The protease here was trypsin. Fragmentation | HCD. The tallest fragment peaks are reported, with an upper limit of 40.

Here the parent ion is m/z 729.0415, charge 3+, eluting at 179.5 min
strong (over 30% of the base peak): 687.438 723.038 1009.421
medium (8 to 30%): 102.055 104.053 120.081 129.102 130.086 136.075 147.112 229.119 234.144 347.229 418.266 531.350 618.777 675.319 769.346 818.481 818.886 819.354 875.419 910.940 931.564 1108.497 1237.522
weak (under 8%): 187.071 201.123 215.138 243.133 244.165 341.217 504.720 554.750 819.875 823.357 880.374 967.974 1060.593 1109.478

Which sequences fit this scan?
QPEEREAGEVELMGVLALSK (confident)

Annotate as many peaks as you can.
102.055 [imm(E)], 104.053 [imm(M)], 129.102 [y1-H2O], 130.086 [y1-NH3], 147.112 [y1], 187.071 [int(GE)], 201.123 [y4-NH3++], 215.138 [int(EL-CO)], 229.119 [int(EV)], 234.144 [y2], 243.133 [int(EL)], 341.217 [int(GVLA)], 347.229 [y3], 418.266 [y4], 504.720 [b9-H2O++], 531.350 [y5], 554.750 [b10-NH3++], 618.777 [b11-H2O++], 675.319 [b12-H2O++], 687.438 [y7], 723.038 [p-H2O+++], 769.346 [b6], 818.481 [y8], 818.886 [b15-H2O++], 823.357 [b7-NH3], 875.419 [b16-H2O++], 880.374 [b8-NH3], 910.940 [b17-H2O++], 931.564 [y9], 967.974 [b18-NH3++], 1009.421 [b9-NH3], 1108.497 [b10-NH3], 1237.522 [b11-NH3]

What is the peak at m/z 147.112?
m/z 147.112: y1, the last residue (K), charge 1+.